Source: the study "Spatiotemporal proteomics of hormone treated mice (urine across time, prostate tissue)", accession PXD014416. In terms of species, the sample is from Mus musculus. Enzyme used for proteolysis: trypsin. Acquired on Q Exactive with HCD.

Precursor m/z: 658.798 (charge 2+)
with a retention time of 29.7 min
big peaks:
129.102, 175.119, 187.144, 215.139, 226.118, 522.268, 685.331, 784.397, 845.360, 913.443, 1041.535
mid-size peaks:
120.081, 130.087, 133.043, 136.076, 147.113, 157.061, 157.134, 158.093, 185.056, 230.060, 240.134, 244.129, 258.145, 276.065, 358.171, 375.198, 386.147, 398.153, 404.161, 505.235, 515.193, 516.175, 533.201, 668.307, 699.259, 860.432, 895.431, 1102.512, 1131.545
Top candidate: C[Carbamidomethyl]DKEVYFAER [0.99]
Mods: carbamidomethylation on C1
Molecular formula: C57H85N15O19S
Monoisotopic mass: 1315.5867 Da
Intensity explained: 61%
Bond coverage: 7 of 9
From protein: Cysteine-rich protein 1 (Crip1, P63254)
Protein positions: 7-16
Taxon: Mus musculus
Observed mass: 1315.581 Da
Stretches of unproven order: C1-D2, A8-E9
Peak assignments: y6+ at 784.397 | y5+ at 685.331 | y7+ at 913.443 | y1+ at 175.119 | y4+ at 522.268 | y8+ at 1041.535 | b4+ at 533.201 | b2+ at 276.065 | b4-NH3+ at 516.175 | a1+ at 133.043 | y3+ at 375.198 | y7-H2O+ at 895.431 | b4-H2O+ at 515.193 | int(DK) at 244.129 | int(KE-H2O) at 240.134 | Y immonium at 136.076 | int(KE) at 258.145 | y1-NH3+ at 158.093 | b3+ at 404.161 | F immonium at 120.081 | y5-NH3+ at 668.307 | y3-NH3+ at 358.171 | b3-H2O+ at 386.147